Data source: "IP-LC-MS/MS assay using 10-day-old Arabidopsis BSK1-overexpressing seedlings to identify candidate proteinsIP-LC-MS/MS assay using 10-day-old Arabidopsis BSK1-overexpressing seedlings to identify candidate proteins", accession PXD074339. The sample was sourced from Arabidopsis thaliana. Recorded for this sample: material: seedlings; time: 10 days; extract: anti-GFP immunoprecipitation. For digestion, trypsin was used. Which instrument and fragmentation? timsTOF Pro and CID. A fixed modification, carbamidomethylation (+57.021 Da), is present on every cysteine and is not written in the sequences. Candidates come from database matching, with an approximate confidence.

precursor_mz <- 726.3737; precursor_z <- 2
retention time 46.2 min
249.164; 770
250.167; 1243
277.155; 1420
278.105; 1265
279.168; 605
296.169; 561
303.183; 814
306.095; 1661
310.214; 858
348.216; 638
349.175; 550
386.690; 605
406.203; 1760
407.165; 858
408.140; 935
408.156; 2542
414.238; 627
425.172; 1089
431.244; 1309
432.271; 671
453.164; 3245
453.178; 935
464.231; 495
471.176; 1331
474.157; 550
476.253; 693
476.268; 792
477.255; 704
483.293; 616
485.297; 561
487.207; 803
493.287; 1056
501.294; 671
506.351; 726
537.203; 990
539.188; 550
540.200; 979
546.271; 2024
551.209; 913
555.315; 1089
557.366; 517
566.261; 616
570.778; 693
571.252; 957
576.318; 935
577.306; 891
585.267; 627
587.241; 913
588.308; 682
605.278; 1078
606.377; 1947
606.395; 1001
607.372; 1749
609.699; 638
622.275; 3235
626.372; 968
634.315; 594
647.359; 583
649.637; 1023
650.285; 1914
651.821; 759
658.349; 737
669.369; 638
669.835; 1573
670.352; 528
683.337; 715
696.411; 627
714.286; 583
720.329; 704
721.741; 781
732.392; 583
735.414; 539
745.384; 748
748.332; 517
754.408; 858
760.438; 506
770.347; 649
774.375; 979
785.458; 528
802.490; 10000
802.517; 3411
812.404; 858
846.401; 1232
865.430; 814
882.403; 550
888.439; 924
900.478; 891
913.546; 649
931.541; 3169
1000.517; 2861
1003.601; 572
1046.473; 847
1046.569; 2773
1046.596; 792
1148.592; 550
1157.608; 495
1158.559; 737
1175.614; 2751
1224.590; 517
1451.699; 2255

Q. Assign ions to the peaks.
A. 249.164 = a2, 277.155 = b2, 310.214 = int. PVL, 406.203 = b3, 471.176 = int. EDEP, 476.253 = y4-NH3, 493.287 = y4, 588.308 = y10++, 606.377 = y5, 650.285 = b5, 669.835 = y11++, 785.458 = y7-NH3, 802.490 = y7, 846.401 = b7, 931.541 = y8, 1046.569 = y9, 1157.608 = y10-H2O, 1158.559 = b10, 1175.614 = y10

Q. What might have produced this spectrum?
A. IYEDEPVLQAFK
Match confidence: 0.99

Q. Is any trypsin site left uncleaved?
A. Count: 0.

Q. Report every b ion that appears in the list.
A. b2, b3, b5, b7 and b10.

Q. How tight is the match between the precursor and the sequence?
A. The m/z should be 726.3745 in theory, so the error is -1.1 ppm.